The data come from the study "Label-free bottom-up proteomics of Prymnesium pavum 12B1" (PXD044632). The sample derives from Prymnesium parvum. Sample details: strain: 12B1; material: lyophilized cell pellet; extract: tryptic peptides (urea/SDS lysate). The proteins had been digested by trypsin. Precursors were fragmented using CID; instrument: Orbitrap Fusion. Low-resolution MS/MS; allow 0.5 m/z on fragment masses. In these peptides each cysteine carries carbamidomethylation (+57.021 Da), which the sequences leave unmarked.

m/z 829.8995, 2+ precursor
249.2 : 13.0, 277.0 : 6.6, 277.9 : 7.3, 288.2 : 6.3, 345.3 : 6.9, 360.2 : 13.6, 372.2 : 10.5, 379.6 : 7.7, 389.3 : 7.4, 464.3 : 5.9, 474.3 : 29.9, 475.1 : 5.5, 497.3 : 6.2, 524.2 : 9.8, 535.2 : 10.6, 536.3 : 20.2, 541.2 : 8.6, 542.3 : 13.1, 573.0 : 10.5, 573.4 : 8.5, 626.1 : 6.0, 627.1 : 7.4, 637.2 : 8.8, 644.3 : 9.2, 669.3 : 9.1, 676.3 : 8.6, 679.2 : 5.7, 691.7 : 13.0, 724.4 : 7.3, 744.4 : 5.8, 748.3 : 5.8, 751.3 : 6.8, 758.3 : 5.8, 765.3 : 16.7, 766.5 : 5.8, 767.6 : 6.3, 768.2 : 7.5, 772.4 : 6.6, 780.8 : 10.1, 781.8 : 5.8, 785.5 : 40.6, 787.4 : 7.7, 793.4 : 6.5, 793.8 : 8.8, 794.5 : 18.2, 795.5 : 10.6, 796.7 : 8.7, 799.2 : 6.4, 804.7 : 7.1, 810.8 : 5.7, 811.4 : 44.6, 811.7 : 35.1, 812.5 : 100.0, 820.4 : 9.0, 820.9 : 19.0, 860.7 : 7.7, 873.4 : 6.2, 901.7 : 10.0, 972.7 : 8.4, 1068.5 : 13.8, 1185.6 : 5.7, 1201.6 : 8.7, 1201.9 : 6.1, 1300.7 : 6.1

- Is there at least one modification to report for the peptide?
  No, none.

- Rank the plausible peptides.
  EEAQQTAEQAVEVAR
Estimated confidence: 98%

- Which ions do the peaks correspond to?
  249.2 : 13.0 [unknown], 277.0 : 6.6 [unknown], 277.9 : 7.3 [unknown], 288.2 : 6.3 [unknown], 345.3 : 6.9 [y3], 360.2 : 13.6 [unknown], 372.2 : 10.5 [unknown], 379.6 : 7.7 [unknown], 389.3 : 7.4 [unknown], 464.3 : 5.9 [unknown], 474.3 : 29.9 [y4], 475.1 : 5.5 [y4 13C], 497.3 : 6.2 [unknown], 524.2 : 9.8 [unknown], 535.2 : 10.6 [unknown], 536.3 : 20.2 [unknown], 541.2 : 8.6 [unknown], 542.3 : 13.1 [unknown], 573.0 : 10.5 [unknown], 573.4 : 8.5 [y5], 626.1 : 6.0 [unknown], 627.1 : 7.4 [unknown], 637.2 : 8.8 [unknown], 644.3 : 9.2 [y6], 669.3 : 9.1 [b6-18], 676.3 : 8.6 [unknown], 679.2 : 5.7 [unknown], 691.7 : 13.0 [unknown], 724.4 : 7.3 [unknown], 744.4 : 5.8 [unknown], 748.3 : 5.8 [unknown], 751.3 : 6.8 [unknown], 758.3 : 5.8 [b7], 765.3 : 16.7 [y14^2+], 766.5 : 5.8 [unknown], 767.6 : 6.3 [unknown], 768.2 : 7.5 [unknown], 772.4 : 6.6 [y7], 780.8 : 10.1 [unknown], 781.8 : 5.8 [unknown], 785.5 : 40.6 [unknown], 787.4 : 7.7 [unknown], 793.4 : 6.5 [unknown], 793.8 : 8.8 [unknown], 794.5 : 18.2 [unknown], 795.5 : 10.6 [unknown], 796.7 : 8.7 [unknown], 799.2 : 6.4 [unknown], 804.7 : 7.1 [unknown], 810.8 : 5.7 [unknown], 811.4 : 44.6 [unknown], 811.7 : 35.1 [unknown], 812.5 : 100.0 [unknown], 820.4 : 9.0 [unknown], 820.9 : 19.0 [precursor-18^2+], 860.7 : 7.7 [unknown], 873.4 : 6.2 [unknown], 901.7 : 10.0 [y8], 972.7 : 8.4 [y9], 1068.5 : 13.8 [b10-18], 1185.6 : 5.7 [b11], 1201.6 : 8.7 [y11], 1201.9 : 6.1 [unknown], 1300.7 : 6.1 [unknown]

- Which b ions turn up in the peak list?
  b7 and b11.

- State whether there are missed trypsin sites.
  It has none.

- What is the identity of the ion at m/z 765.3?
  Ion y14^2+ is the peak at m/z 765.3: the last 14 residues (EAQQTAEQAVEVAR), charge 2+.

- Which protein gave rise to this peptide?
  Centrosomal protein of 162 kDa (AB1Y20_003629, A0AB34J870), residues 463 to 477.